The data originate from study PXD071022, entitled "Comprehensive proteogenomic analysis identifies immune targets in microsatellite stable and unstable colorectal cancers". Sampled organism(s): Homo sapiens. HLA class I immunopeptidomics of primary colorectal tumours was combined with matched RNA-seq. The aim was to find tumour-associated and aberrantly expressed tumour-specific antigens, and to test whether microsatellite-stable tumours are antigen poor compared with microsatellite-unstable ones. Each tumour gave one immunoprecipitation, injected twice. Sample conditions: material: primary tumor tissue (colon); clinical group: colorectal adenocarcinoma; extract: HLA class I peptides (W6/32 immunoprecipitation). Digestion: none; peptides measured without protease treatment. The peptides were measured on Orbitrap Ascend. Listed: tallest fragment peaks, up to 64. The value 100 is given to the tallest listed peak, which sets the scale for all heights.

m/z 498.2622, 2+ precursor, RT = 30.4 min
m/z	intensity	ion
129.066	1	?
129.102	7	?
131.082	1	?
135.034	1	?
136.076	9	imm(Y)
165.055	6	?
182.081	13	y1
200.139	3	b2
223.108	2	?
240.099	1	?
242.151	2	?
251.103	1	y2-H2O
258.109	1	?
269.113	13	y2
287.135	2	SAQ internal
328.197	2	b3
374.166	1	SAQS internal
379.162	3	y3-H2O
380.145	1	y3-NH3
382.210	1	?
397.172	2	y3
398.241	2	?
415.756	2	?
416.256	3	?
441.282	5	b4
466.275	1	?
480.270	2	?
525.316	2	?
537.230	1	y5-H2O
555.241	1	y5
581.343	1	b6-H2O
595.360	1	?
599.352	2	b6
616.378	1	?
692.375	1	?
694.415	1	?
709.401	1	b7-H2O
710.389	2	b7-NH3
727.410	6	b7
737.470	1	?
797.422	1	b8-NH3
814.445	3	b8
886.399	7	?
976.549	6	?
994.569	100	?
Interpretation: AKQLSAQSY, probability 0.99
Modifications: none; Error: +1.5 ppm; Matched intensity: 33%; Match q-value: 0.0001; Source protein: Nuclear pore complex protein Nup153 (NUP153, P49790); Taxon: Homo sapiens; Observed mass: 994.510 Da; Order not fixed by the main ion series: A1-K2, S5-A6